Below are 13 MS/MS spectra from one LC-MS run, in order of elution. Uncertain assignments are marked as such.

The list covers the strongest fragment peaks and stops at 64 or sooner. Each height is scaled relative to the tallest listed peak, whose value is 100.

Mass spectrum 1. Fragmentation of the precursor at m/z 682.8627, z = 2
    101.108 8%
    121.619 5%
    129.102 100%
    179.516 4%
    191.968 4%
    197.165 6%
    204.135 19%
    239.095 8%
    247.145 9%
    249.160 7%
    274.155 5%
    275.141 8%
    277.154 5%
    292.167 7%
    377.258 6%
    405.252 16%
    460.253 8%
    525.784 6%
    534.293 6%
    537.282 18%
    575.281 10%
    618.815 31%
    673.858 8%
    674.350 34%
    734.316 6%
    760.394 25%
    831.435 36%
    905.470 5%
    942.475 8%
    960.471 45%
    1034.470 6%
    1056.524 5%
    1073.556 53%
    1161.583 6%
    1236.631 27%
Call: KYLENSRTPEK (prob. 85%)
Theoretical neutral mass: 1363.7096 Da
Peak annotations:
ion	m/z
y1-H2O+	129.102
y9+	1073.556
y8+	960.471
y7+	831.435
prec-NH3++	674.350
y10++	618.815
y10+	1236.631
y9++	537.282
b3+	405.252
prec-H2O++	673.858
a1+	101.108
b2-NH3+	275.141
y8-H2O+	942.475
b2+	292.167
int. YL-CO	249.160
a3+	377.258
b4+	534.293
y9-NH3+	1056.524
int. YL	277.154
b2-H2O+	274.155

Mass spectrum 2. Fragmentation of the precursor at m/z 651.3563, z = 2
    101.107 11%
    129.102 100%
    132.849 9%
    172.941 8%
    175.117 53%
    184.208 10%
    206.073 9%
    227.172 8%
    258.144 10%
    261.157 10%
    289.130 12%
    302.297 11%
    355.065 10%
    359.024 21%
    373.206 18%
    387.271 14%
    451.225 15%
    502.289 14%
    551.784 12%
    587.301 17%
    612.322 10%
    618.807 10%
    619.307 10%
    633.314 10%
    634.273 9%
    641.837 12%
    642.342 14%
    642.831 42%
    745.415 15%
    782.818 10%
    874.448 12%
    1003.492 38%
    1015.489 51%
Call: KAVEEKDDVIR (prob. 99%)
Theoretical neutral mass: 1300.6987 Da
Peak annotations:
ion	m/z
y1+	175.117
prec-NH3++	642.831
y8+	1003.492
y6++	373.206
y10++	587.301
y6+	745.415
y3+	387.271
y4+	502.289
prec-H2O++	642.342
y9++	551.784
y7+	874.448
a1+	101.107

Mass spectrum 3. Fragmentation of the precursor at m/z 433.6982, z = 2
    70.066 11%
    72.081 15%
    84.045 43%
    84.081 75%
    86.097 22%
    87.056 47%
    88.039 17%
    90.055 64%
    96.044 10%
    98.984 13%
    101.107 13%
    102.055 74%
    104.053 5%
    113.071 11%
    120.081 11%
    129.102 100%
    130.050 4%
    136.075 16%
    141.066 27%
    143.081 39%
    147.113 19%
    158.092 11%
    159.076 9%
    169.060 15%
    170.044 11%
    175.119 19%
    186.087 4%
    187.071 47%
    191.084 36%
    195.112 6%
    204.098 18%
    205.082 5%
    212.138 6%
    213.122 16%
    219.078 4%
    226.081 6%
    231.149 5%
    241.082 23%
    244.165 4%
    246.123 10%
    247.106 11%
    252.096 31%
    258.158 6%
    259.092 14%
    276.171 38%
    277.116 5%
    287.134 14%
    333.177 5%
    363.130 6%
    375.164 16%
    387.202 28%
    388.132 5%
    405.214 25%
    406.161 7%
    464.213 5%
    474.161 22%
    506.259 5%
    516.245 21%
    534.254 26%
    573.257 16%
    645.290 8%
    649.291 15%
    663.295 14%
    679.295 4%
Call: KFEEENA (prob. 75%)
Peak annotations:
ion	m/z
imm. K-NH3	84.081
imm. E	102.055
y1+	90.055
imm. N	87.056
y2-NH3+	187.071
imm. E-H2O	84.045
b2+	276.171
b3-H2O+	387.202
b4+	534.254
b3+	405.214
b4-H2O+	516.245
y2+	204.098
b5+	663.295
a1+	101.107
imm. F	120.081
b5-H2O+	645.290
int. FEE	406.161
b2-H2O+	258.158
a4+	506.259
y2-H2O+	186.087

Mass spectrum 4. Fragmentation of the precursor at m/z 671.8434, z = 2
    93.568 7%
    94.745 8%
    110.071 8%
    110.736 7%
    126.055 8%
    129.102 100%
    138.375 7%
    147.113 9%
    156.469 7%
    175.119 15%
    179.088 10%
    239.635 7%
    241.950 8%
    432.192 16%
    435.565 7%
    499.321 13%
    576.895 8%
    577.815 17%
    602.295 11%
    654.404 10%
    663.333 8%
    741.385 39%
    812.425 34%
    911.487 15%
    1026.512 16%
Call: GMKDVAPDERPK (prob. 98%)
Theoretical neutral mass: 1341.6711 Da
Peak annotations:
ion	m/z
y1-H2O+	129.102
y6+	741.385
y7+	812.425
y10++	577.815
y9+	1026.512
b4+	432.192
y8+	911.487
b6+	602.295
y1+	147.113
prec-NH3++	663.333

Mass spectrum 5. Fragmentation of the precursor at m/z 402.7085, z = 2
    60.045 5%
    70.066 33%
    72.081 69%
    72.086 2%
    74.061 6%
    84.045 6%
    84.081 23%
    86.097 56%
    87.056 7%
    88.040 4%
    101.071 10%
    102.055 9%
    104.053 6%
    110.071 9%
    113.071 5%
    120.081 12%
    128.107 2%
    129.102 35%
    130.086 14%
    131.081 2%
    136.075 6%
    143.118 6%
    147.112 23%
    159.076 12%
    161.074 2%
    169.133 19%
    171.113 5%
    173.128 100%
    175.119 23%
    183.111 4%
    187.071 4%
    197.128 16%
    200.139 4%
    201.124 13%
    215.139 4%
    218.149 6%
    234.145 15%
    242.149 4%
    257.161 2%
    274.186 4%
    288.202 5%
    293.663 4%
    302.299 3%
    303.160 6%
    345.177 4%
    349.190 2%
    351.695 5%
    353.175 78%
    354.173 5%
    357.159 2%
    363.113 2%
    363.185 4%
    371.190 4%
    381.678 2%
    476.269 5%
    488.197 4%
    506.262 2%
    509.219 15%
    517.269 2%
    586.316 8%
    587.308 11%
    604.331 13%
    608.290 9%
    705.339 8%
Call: VPVC(cam)MAK (prob. 95%)
Theoretical neutral mass: 803.4034 Da
Peak annotations:
ion	m/z
y6++	353.175
imm. V	72.081
y1-H2O+	129.102
imm. P	70.066
y1+	147.112
imm. K-NH3	84.081
a2+	169.133
b2+	197.128
y4+	509.219
y1-NH3+	130.086
y2-NH3+	201.124
y5+	608.290
y6+	705.339
y2+	218.149
imm. M	104.053
int. PVC(cam)M	488.197
y2-H2O+	200.139
int. C(cam)MA	363.113
int. PVC(cam)	357.159
y3+	349.190

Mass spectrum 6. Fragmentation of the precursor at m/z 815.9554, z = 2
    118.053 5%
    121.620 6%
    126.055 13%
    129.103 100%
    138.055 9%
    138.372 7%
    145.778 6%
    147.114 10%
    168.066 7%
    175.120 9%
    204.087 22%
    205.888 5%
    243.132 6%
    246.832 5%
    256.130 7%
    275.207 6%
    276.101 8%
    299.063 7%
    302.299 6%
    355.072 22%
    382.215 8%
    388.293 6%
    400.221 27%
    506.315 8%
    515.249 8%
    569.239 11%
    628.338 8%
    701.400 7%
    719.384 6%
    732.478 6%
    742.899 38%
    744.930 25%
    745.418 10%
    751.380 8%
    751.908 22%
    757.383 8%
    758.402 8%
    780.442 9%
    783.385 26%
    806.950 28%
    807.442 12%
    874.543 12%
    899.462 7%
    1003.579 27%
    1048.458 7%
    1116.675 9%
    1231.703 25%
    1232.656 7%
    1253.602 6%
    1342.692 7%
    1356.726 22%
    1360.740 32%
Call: not identified

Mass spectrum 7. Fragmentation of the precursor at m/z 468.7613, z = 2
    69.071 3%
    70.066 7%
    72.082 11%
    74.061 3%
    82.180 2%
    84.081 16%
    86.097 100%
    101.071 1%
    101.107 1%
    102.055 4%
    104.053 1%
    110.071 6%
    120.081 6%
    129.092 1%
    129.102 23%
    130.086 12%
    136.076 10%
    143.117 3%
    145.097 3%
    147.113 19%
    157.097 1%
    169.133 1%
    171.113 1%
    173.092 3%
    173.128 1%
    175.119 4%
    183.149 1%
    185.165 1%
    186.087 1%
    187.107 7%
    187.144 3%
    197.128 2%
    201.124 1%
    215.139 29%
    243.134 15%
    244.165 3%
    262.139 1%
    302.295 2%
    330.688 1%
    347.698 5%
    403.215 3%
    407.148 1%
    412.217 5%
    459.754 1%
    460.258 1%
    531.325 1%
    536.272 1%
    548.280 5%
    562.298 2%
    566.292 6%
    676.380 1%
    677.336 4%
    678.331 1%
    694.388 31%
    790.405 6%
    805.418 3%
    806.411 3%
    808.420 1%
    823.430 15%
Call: IEYRLDK (prob. 85%)
Theoretical neutral mass: 935.5076 Da
Peak annotations:
ion	m/z
imm. L/I	86.097
y5+	694.388
a2+	215.139
y1-H2O+	129.102
y1+	147.113
imm. K-NH3	84.081
b2+	243.134
y6+	823.430
y1-NH3+	130.086
imm. Y	136.076
b6+	790.405
int. YRLD	548.280
y6++	412.217
y5++	347.698
imm. E	102.055
y6-H2O++	403.215
y6-NH3+	806.411
y6-H2O+	805.418
b4+	562.298
y5-H2O+	676.380
y4+	531.325
y2+	262.139
imm. K	101.107
prec-H2O++	459.754

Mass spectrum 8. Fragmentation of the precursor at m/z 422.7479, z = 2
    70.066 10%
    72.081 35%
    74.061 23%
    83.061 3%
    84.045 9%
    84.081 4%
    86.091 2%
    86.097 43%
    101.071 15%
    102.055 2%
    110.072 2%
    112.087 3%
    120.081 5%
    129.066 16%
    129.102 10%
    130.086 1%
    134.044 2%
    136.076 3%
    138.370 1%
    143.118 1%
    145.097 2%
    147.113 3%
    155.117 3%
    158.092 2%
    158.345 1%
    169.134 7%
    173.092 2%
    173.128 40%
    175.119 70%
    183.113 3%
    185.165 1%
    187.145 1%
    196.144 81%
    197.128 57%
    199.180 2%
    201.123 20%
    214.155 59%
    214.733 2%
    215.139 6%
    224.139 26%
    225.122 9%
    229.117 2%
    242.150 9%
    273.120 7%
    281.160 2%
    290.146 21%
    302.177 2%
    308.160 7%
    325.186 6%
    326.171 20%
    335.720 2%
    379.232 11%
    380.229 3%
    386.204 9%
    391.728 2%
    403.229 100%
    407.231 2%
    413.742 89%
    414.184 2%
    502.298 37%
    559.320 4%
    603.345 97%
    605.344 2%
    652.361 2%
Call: QITVLDR (prob. 85%)
Theoretical neutral mass: 843.4814 Da
Peak annotations:
ion	m/z
y3+	403.229
y5+	603.345
prec-H2O++	413.742
y1+	175.119
a2+	214.155
int. IT-H2O	197.128
imm. L/I	86.097
int. TV-CO	173.128
y4+	502.298
imm. V	72.081
b2-H2O+	224.139
imm. T	74.061
y2+	290.146
int. TV	201.123
b3-NH3+	326.171
a1+	101.071
b2+	242.150
y3-NH3+	386.204
imm. Q-NH3	84.045
b2-NH3+	225.122
y2-NH3+	273.120
int. IT	215.139
b3-H2O+	325.186
int. TV-H2O	183.113
imm. R-NH3	112.087
y5++	302.177
y1-NH3+	158.092
b6-H2O+	652.361
int. LD	229.117
int. IT-CO	187.145

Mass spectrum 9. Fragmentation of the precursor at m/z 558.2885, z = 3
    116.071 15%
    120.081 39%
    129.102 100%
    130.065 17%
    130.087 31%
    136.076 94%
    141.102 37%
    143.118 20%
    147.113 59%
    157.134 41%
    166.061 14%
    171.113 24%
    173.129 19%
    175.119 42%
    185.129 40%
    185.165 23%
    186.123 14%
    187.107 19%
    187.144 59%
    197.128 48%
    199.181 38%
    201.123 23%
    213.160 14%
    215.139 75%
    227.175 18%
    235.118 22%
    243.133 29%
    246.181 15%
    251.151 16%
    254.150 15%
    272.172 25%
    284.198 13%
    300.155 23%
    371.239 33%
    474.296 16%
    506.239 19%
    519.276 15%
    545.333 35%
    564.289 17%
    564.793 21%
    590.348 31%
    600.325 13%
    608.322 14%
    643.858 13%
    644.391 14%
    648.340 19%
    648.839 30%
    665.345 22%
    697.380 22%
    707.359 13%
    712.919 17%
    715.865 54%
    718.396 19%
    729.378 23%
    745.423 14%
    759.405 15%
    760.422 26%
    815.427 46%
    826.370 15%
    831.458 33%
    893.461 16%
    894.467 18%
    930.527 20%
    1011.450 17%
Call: ELTNDRDANVADLVK (prob. 99%)
Theoretical neutral mass: 1671.8428 Da
Peak annotations:
ion	m/z
y1-H2O+	129.102
a2+	215.139
y1+	147.113
y13++	715.865
y5+	545.333
y1-NH3+	130.087
b2+	243.133
int. ADL	300.155
y12++	665.345
b9-H2O+	1011.450
y4+	474.296
b7-H2O+	826.370
y2+	246.181
y11++	608.322
y6+	644.391
y13-NH3++	707.359

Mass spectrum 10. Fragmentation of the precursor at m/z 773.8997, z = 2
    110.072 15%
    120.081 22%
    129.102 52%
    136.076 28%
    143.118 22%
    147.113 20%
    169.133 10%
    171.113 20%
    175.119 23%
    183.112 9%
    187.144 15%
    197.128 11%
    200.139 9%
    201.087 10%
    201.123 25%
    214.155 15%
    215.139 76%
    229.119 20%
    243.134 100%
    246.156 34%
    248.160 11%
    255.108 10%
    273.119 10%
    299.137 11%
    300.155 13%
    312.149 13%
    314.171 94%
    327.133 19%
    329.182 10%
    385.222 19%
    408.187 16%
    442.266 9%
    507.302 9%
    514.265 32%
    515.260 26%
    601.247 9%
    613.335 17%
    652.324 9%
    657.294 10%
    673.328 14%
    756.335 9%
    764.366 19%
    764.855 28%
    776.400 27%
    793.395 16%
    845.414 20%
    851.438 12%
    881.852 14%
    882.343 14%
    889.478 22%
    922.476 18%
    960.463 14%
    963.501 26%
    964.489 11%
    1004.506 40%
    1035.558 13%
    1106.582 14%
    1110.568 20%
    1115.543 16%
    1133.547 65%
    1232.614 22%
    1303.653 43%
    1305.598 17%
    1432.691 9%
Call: no peptide assigned

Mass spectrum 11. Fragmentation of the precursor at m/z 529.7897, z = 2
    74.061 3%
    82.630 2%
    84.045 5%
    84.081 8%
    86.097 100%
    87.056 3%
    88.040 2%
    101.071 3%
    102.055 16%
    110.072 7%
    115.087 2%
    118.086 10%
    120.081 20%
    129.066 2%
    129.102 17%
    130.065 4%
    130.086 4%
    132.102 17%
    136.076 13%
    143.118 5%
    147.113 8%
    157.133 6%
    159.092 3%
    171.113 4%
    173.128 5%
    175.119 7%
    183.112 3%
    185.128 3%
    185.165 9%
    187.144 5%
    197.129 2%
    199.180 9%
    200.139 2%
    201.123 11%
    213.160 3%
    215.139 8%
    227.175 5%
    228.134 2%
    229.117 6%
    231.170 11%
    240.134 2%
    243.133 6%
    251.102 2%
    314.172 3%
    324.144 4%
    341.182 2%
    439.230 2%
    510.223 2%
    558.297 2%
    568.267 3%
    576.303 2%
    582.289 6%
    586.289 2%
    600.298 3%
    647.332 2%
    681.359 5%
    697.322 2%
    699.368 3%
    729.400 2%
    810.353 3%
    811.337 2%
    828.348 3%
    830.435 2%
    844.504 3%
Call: IEAAGGTVEVI (prob. 85%)
Theoretical neutral mass: 1057.5655 Da
Peak annotations:
ion	m/z
imm. L/I	86.097
y1+	132.102
imm. E	102.055
y2+	231.170
a2+	215.139
b2+	243.133
b7-H2O+	582.289
imm. E-H2O	84.045
b8-H2O+	681.359
b3+	314.172
b7+	600.298
y2-H2O+	213.160
b8+	699.368
imm. T	74.061

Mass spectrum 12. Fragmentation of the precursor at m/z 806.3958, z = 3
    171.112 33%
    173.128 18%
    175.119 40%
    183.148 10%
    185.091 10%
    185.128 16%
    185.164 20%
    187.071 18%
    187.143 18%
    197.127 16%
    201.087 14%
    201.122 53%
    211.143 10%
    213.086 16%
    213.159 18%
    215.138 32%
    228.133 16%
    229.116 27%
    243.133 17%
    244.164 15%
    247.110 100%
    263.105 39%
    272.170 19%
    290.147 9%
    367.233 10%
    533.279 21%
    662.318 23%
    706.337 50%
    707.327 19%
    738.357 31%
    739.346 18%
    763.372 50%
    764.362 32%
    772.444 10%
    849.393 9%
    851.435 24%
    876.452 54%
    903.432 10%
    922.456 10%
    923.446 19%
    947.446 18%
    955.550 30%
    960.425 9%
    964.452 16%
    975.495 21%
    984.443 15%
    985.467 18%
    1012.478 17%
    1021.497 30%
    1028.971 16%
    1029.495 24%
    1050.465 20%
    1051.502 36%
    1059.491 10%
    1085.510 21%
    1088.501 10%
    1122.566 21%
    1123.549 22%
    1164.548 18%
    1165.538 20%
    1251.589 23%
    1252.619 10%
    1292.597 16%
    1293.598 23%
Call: no reliable match

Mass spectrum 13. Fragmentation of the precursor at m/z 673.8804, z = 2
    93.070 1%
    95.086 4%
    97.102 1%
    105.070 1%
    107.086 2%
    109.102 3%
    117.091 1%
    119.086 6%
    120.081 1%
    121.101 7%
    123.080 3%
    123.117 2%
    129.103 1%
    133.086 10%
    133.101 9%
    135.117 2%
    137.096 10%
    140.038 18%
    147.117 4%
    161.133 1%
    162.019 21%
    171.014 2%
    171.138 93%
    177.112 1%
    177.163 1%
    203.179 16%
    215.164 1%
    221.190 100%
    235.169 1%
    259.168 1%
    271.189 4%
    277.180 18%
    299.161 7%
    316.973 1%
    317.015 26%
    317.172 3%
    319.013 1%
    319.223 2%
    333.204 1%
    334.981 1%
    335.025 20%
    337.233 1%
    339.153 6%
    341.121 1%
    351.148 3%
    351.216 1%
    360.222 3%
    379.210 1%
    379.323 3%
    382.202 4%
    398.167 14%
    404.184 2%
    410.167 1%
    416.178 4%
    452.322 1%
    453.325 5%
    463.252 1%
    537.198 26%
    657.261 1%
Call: unassigned

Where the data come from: Cleaved with trypsin.